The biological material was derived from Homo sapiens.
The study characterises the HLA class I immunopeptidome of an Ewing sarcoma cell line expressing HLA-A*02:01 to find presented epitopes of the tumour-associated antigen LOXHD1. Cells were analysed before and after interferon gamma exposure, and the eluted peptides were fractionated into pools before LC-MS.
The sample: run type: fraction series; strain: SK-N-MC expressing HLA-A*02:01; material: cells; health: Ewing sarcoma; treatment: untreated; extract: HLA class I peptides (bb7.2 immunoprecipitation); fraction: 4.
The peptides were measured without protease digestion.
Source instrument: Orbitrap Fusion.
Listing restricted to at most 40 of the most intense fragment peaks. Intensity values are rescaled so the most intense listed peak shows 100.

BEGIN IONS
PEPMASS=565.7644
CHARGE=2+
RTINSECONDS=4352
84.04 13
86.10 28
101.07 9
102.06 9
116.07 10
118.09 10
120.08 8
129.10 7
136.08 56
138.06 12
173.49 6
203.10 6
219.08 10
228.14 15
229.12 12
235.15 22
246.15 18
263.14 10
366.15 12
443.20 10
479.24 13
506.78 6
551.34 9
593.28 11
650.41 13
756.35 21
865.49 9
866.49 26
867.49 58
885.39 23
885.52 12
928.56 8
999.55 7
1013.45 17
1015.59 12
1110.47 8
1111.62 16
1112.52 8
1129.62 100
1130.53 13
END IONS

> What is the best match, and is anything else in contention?
AM(ox)FINYEQV [99%]

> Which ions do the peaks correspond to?
84.04 = imm. E-H2O | 86.10 = imm. L/I | 101.07 = imm. Q | 102.06 = imm. E | 118.09 = y1 | 120.08 = imm. F | 136.08 = imm. Y | 219.08 = b2 | 228.14 = y2-H2O | 229.12 = y2-NH3 | 246.15 = y2 | 366.15 = b3 | 479.24 = b4 | 593.28 = b5 | 756.35 = b6 | 885.39 = b7 | 1013.45 = b8 | 1130.53 = parent

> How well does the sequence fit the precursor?
Expected m/z 565.7630; deviation +2.5 ppm.

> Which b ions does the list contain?
b2, b3, b4, b5, b6, b7 and b8.

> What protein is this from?
Leucine carboxyl methyltransferase 1 (LCMT1, Q9UIC8), residues 223 to 231.